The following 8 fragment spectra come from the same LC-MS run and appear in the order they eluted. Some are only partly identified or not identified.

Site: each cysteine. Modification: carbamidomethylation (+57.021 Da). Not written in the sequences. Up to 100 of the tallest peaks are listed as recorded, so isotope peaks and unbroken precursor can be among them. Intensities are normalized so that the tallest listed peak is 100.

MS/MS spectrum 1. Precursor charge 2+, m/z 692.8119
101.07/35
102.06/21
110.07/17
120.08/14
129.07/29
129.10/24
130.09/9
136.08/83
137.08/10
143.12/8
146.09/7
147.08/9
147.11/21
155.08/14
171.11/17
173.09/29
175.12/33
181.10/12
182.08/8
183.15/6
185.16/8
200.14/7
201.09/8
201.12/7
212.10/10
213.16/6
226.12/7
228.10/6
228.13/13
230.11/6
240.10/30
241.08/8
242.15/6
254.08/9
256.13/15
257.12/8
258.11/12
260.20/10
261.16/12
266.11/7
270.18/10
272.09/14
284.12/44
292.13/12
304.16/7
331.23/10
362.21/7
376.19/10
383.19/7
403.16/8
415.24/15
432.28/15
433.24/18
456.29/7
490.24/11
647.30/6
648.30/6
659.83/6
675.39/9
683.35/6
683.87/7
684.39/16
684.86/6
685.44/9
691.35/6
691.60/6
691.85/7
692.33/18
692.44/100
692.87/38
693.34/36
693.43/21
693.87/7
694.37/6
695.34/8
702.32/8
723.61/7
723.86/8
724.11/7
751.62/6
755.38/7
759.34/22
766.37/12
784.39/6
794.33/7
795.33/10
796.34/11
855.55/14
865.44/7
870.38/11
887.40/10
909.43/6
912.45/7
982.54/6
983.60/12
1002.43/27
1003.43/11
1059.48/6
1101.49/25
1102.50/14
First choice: [Delta:H(2)C(2)]-EQVDQGPDWER
ID confidence: strong, 85%
Competing matches: none close
Residues whose order the peaks leave open: E1-Q2, P7-D8
Fragment assignments:
101.07	immonium Q
102.06	immonium E
175.12	y1
256.13	a2
266.11	b2-H2O
284.12	b2
304.16	y2
383.19	b3
490.24	y3
702.32	y5
759.34	y6
870.38	y7-NH3
887.40	y7
1002.43	y8
1003.43	y8 isotope
1101.49	y9
1102.50	y9 isotope

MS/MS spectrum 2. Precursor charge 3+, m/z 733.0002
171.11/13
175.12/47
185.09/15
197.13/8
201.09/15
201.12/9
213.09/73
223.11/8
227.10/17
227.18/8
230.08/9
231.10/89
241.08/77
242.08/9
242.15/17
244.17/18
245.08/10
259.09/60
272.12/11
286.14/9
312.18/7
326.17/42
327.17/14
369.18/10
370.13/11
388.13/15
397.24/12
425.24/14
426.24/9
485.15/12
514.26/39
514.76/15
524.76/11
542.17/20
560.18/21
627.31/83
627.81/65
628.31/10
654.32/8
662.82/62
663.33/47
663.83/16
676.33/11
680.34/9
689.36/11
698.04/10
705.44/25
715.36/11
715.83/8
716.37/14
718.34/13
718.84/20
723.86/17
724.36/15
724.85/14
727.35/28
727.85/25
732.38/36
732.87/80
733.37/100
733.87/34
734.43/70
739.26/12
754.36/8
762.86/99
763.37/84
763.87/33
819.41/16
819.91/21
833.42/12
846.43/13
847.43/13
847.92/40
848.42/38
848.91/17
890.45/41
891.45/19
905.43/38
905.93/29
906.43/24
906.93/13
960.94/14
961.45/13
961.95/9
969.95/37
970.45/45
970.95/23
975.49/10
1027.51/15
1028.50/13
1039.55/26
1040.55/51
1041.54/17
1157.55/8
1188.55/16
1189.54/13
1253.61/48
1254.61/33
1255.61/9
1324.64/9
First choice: [Acetyl]-SEEDGLAEAPEHGTTATFHR
ID confidence: moderate, 75%
Competing matches: none close
Fragment assignments:
171.11	GL internal
175.12	y1
201.09	AE internal
227.10	PE internal
231.10	a2
241.08	b2-H2O
242.08	b2-H2O isotope
242.15	GLA internal
245.08	ED internal
259.09	b2
272.12	AEA internal
286.14	DGL internal
312.18	y2
369.18	AEAP internal
370.13	b3-H2O
388.13	b3
485.15	b4-H2O
514.26	y9^2+
514.76	y9^2+ isotope
542.17	b5-H2O
560.18	b5
627.31	y11^2+
627.81	y11^2+ isotope
628.31	y11^2+ 2nd isotope
654.32	y12-NH3^2+
662.82	y12^2+
663.33	y12^2+ isotope
663.83	y12^2+ 2nd isotope
715.36	y6-NH3
718.34	y13-H2O^2+
718.84	y13-NH3^2+
727.35	y13^2+
727.85	y13^2+ isotope
762.86	y14^2+
763.37	y14^2+ isotope
763.87	y14^2+ 2nd isotope
819.41	y15^2+
819.91	y15^2+ isotope
833.42	y7
847.92	y16^2+
848.42	y16^2+ isotope
848.91	y16^2+ 2nd isotope
890.45	y8
891.45	y8 isotope
905.43	y17^2+
905.93	y17^2+ isotope
906.43	y17^2+ 2nd isotope
906.93	y17^2+ 3rd isotope
960.94	y18-H2O^2+
969.95	y18^2+
970.45	y18^2+ isotope
970.95	y18^2+ 2nd isotope
1027.51	y9
1253.61	y11
1254.61	y11 isotope
1255.61	y11 2nd isotope
1324.64	y12

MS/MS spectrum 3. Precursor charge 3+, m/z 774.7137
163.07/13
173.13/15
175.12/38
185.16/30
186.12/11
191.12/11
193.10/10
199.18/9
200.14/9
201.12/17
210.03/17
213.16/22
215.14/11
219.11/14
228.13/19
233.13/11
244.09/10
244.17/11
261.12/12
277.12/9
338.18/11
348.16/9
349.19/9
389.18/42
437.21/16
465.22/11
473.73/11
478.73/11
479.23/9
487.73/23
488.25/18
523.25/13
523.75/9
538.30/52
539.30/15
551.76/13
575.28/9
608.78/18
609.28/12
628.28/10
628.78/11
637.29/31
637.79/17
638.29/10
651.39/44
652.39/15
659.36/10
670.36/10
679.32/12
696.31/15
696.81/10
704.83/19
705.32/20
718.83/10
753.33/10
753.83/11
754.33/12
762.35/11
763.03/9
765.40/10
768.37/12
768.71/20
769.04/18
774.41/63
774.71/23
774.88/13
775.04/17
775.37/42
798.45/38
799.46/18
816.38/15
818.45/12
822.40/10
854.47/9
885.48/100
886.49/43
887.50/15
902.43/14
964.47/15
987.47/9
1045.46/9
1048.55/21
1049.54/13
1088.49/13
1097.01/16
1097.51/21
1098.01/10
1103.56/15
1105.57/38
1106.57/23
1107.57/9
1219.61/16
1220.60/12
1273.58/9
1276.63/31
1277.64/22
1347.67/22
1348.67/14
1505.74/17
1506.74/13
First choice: KGYGICHGTAGNGYSFLSLYR with an M+1 precursor
ID confidence: very strong, 99%
Competing matches: none close
Molecular formula: C104H153N29O30S
Residues whose order the peaks leave open: G4-C6, S18-L19
Fragment assignments:
173.13	LS-CO internal
175.12	y1
186.12	b2
201.12	LS internal
338.18	y2
349.19	b3
389.18	b4-NH3
437.21	b8^2+
478.73	b9-H2O^2+
479.23	b9-H2O^2+ isotope
487.73	b9^2+
523.25	b10^2+
523.75	b10^2+ isotope
538.30	y4
539.30	y4 isotope
551.76	b11^2+
608.78	b12^2+
609.28	b12^2+ isotope
628.28	b13-H2O^2+
628.78	b13-NH3^2+
637.29	b13^2+
637.79	b13^2+ isotope
638.29	b13^2+ 2nd isotope
651.39	y5
652.39	y5 isotope
679.32	b6
718.83	b14^2+
753.33	b15-H2O^2+
753.83	b15-NH3^2+
754.33	b15-NH3^2+ isotope
762.35	b15^2+
768.37	precursor-H2O^3+
768.71	precursor-NH3^3+
769.04	precursor-NH3^3+ isotope
798.45	y6
799.46	y6 isotope
816.38	b7
885.48	y7
886.49	y7 isotope
1048.55	y8
1049.54	y8 isotope
1088.49	y20-NH3^2+
1097.01	y20^2+
1097.51	y20^2+ isotope
1098.01	y20^2+ 2nd isotope
1105.57	y9
1106.57	y9 isotope
1107.57	y9 2nd isotope
1219.61	y10
1220.60	y10 isotope
1273.58	b13
1276.63	y11
1277.64	y11 isotope
1347.67	y12
1348.67	y12 isotope
1505.74	y14
1506.74	y14 isotope

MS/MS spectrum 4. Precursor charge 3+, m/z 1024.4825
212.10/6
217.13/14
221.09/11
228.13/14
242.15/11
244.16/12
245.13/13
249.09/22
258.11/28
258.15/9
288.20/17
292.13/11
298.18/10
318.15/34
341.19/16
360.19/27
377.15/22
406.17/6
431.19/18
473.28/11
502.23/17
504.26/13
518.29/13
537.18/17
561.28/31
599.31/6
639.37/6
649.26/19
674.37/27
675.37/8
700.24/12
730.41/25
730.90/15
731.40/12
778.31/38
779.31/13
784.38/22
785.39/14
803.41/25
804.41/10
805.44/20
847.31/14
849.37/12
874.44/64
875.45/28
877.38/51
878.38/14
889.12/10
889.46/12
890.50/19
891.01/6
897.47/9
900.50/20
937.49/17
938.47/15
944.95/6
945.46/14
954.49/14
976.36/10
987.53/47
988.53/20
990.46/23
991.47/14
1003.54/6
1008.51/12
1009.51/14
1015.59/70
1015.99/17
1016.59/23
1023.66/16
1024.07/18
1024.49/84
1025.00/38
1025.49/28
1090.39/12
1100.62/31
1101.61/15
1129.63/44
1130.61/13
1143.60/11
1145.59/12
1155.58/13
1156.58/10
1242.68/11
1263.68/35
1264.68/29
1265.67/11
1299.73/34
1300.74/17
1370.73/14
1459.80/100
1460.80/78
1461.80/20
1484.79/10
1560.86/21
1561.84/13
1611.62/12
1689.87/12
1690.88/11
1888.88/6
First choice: M[Oxidation]TQCYFEGGYQETPVYLLAELGYGHK with an M+1 precursor
ID confidence: strong, 90%
Competing matches: M[Oxidation]TQCYFEGGYQ[Deamidated]ETPVYLLAELGYGHK, very weak, 10%
Molecular formula: C139H200N32O43S2
Residues whose order the peaks leave open: M1-T2, Y10-Q11, P14-V15, G24-K26
Fragment assignments for the leading candidate:
221.09	a2
249.09	b2
298.18	TPV internal
341.19	y3
360.19	PVY internal
377.15	b3
406.17	GGYQ internal
473.28	PVYL internal
504.26	y4
537.18	b4
561.28	y5
674.37	y6
675.37	y6 isotope
700.24	b5
730.41	y13^2+
730.90	y13^2+ isotope
731.40	y13^2+ 2nd isotope
803.41	y7
804.41	y7 isotope
847.31	b6
874.44	y8
875.45	y8 isotope
976.36	b7
987.53	y9
988.53	y9 isotope
1090.39	b9
1100.62	y10
1263.68	y11
1264.68	y11 isotope
1459.80	y13
1460.80	y13 isotope
1461.80	y13 2nd isotope
1560.86	y14
1611.62	b13
1689.87	y15
1690.88	y15 isotope

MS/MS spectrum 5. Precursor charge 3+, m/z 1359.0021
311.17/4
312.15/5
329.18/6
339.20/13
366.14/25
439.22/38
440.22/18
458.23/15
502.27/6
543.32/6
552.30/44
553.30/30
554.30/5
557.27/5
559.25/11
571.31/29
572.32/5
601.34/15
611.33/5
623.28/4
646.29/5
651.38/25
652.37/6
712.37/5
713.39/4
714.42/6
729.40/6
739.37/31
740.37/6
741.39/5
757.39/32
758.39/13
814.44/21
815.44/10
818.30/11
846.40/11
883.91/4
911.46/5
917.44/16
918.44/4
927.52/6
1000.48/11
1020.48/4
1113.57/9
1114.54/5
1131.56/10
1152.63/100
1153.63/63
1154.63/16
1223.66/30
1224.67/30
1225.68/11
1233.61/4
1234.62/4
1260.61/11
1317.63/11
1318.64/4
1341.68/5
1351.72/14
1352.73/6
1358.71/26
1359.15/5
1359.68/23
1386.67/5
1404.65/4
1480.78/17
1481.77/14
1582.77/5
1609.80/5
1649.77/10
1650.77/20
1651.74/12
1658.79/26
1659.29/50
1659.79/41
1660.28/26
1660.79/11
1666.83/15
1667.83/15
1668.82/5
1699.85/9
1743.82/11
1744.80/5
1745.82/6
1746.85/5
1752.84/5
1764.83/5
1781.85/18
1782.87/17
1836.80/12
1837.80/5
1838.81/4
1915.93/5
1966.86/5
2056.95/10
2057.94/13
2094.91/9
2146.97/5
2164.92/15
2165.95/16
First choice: ETVQLWPGPSGYSSLATLEGSMDGEEQAPQLYVLYEK with an M+2 precursor
ID confidence: very strong, 99%
Competing matches: none close
Molecular formula: C182H274N42O62S
Residues whose order the peaks leave open: E1-Q4, P7-G8, P9-E19, S21-M22, P29-Q30, Y35-K37
Fragment assignments:
311.17	TVQ-H2O internal
312.15	b3-H2O
329.18	TVQ internal
339.20	PQL internal
439.22	y3
440.22	y3 isotope
458.23	b4
502.27	PQLY internal
543.32	a5
552.30	y4
559.25	PGPSGY internal
571.31	b5
572.32	b5 isotope
601.34	PQLYV internal
651.38	y5
652.37	y5 isotope
714.42	PQLYVL internal
729.40	a6
739.37	b6-H2O
740.37	b6-H2O isotope
757.39	b6
758.39	b6 isotope
814.44	y6
815.44	y6 isotope
911.46	b8
927.52	y7
1000.48	y17^2+
1020.48	y18-NH3^2+
1152.63	y9
1153.63	y9 isotope
1154.63	y9 2nd isotope
1223.66	y10
1224.67	y10 isotope
1225.68	y10 2nd isotope
1351.72	y11
1352.73	y11 isotope
1480.78	y12
1609.80	y13
1649.77	y14-NH3
1650.77	y14-NH3 isotope
1658.79	y31^2+
1659.29	y31^2+ isotope
1659.79	y31^2+ 2nd isotope
1660.28	y31^2+ 3rd isotope
1666.83	y14
1667.83	y14 isotope
1668.82	y14 2nd isotope
1764.83	y15-NH3
1781.85	y15
2056.95	y18
2057.94	y18 isotope

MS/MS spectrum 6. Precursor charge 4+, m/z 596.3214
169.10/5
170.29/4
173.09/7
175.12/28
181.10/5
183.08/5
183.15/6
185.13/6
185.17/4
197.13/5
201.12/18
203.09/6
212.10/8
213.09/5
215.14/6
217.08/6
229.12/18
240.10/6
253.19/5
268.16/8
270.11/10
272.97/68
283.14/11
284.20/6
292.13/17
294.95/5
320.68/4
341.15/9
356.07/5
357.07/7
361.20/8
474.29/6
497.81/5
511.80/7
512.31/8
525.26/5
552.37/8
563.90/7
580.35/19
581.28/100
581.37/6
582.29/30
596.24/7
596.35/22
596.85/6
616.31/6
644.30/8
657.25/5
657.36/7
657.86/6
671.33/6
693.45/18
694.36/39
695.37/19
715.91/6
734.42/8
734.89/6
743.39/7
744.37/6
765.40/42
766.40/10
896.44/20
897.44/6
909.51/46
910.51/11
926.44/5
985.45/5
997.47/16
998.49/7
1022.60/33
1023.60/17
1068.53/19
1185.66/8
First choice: AAARPLLTDLYQATMALGYWR with an M+1 precursor
ID confidence: very strong, 99%
Competing matches: none close
Molecular formula: C109H169N29O29S
Residues whose order the peaks leave open: A1-L6, T8-D9, G18-Y19
Fragment assignments:
173.09	AT internal
175.12	y1
185.13	AL internal
197.13	LT-H2O internal
201.12	DL-CO internal
203.09	MA internal
215.14	LT internal
217.08	TD internal
229.12	DL internal
292.13	YQ internal
361.20	y2
511.80	b10^2+
512.31	b10^2+ isotope
580.35	b6
581.28	y4
582.29	y4 isotope
657.36	b12^2+
657.86	b12^2+ isotope
671.33	y11-H2O^2+
693.45	b7
694.36	y5
734.89	b14-NH3^2+
765.40	y6
766.40	y6 isotope
896.44	y7
909.51	b9
910.51	b9 isotope
997.47	y8
998.49	y8 isotope
1022.60	b10
1023.60	b10 isotope
1068.53	y9
1185.66	b11

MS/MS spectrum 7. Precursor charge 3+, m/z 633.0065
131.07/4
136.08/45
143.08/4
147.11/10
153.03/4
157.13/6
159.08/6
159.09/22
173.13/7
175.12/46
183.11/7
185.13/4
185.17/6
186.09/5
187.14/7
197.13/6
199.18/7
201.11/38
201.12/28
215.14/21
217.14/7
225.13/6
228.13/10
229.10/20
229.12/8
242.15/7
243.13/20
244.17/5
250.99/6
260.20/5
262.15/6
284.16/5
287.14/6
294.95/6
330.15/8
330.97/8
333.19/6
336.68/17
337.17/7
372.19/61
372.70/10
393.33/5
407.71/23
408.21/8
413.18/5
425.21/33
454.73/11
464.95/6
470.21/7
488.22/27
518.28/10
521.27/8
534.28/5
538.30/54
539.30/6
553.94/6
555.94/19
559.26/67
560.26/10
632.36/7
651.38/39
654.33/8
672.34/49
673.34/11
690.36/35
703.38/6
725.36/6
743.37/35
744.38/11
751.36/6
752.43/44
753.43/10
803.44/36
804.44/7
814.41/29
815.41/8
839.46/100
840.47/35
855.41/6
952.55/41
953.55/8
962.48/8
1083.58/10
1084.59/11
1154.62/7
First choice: [Delta:H(2)C(2)]-AMTTGAIAAMLSTILYSR
ID confidence: moderate, 80%
Competing matches: none close
Fragment assignments:
136.08	immonium Y
143.08	AA internal
157.13	AI-CO internal
159.08	TG internal
173.13	LS-CO internal
175.12	y1
183.11	LS-H2O internal
185.13	AI internal
187.14	TI-CO internal
197.13	TI-H2O internal
201.11	a2
201.12	LS internal
215.14	TI internal
229.10	b2
242.15	GAI internal
262.15	y2
330.15	b3
413.18	b4-H2O
425.21	y3
470.21	b5-H2O
488.22	b5
521.27	y4-NH3
538.30	y4
539.30	y4 isotope
559.26	b6
560.26	b6 isotope
651.38	y5
654.33	b7-H2O
672.34	b7
673.34	b7 isotope
725.36	b8-H2O
743.37	b8
752.43	y6
814.41	b9
815.41	b9 isotope
839.46	y7
840.47	y7 isotope
952.55	y8
953.55	y8 isotope
1083.58	y9
1084.59	y9 isotope
1154.62	y10

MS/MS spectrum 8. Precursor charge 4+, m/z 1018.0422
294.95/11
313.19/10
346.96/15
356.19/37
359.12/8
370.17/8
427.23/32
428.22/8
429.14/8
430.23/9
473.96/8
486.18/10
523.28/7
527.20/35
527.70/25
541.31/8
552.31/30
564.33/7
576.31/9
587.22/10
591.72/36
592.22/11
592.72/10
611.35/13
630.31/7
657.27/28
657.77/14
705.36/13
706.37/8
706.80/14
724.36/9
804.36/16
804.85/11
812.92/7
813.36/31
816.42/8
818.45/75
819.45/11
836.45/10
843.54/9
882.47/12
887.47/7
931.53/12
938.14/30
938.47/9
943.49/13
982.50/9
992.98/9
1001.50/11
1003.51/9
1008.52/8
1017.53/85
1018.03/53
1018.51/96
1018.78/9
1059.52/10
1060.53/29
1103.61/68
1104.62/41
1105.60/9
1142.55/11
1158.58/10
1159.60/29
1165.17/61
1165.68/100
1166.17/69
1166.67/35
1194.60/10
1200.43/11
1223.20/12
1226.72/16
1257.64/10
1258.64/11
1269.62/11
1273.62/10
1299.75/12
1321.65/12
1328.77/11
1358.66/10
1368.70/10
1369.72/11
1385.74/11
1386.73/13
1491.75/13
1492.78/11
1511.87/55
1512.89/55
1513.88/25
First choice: QCCFNM[Oxidation]LTELVNVLPGALTQHIPVLVPGIIFSLNDK with an M+2 precursor
ID confidence: weak, 55%
Competing matches: none close
Fragment assignments:
313.19	VNV internal
552.31	y10^2+
576.31	y5
705.36	y6-H2O
706.37	y6-H2O isotope
818.45	y7-H2O
819.45	y7-H2O isotope
836.45	y7
931.53	y8-H2O
1017.53	precursor^4+
1103.61	y10
1104.62	y10 isotope
1165.17	y22^2+
1165.68	y22^2+ isotope
1166.17	y22^2+ 2nd isotope
1166.67	y22^2+ 3rd isotope
1200.43	b9
1269.62	b22-H2O^2+
1511.87	y14

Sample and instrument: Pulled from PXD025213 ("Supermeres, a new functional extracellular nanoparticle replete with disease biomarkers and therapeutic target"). Sample from Homo sapiens. Ultracentrifugation and iodixanol gradient isolation, RIPA lysis, SDS-PAGE gel run-in, in-gel trypsin digestion, C18 nanoLC 180 min gradient, Q Exactive Plus data-dependent MS/MS. Proteolysis: trypsin. MS/MS on Q Exactive Plus, fragmentation by HCD.